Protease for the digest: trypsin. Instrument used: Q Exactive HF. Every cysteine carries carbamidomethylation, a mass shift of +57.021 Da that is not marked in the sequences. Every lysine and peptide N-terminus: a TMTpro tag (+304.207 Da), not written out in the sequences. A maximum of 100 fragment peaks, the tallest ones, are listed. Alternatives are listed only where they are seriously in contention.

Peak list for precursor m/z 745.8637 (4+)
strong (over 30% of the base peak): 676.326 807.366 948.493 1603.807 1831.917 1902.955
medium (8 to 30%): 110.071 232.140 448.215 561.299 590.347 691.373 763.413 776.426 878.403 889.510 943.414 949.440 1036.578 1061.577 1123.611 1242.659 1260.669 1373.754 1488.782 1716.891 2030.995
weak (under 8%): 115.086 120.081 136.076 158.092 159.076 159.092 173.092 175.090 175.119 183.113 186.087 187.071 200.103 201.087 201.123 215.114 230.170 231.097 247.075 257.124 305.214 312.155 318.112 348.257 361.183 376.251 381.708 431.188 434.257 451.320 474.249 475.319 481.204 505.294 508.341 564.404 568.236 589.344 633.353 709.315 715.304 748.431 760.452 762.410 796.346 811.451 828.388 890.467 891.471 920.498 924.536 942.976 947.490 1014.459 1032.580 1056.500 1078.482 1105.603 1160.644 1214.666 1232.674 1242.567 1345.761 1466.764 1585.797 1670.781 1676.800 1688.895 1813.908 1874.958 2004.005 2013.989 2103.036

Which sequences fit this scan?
{"AVDWIFSHIDDLDAEAAMDISEGR": "99%"}

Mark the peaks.
110.071 immonium H
120.081 immonium F
158.092 y1-NH3
159.076 internal DA-CO
159.092 immonium W
173.092 internal AE-CO
175.119 y1
183.113 internal IS-H2O
187.071 internal DA
201.087 internal AE
201.123 internal IS
215.114 y2-NH3
232.140 y2
247.075 internal MD
305.214 tag ion
318.112 internal AMD
348.257 a1
361.183 y3
376.251 b1
431.188 y4-NH3
448.215 y4
475.319 b2
481.204 internal HIDD
561.299 y5
590.347 b3
676.326 y6
748.431 a4
776.426 b4
807.366 y7
878.403 y8
889.510 b5
942.976 b14-H2O++
949.440 y9
1036.578 b6
1078.482 y10
1105.603 b7-H2O
1123.611 b7
1232.674 a8
1242.659 b8-H2O
1260.669 b8
1345.761 a9
1373.754 b9
1488.782 b10
1585.797 b11-H2O
1603.807 b11
1688.895 a12
1716.891 b12
1813.908 b13-H2O
1831.917 b13
1874.958 a14
1902.955 b14
2013.989 b15-H2O
2103.036 b16

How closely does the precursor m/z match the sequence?
The mass error is +0.4 ppm, as the calculated m/z is 745.8634.

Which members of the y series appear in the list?
y1, y2, y3, y4, y5, y6, y7, y8, y9 and y10.

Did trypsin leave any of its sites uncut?
It has none.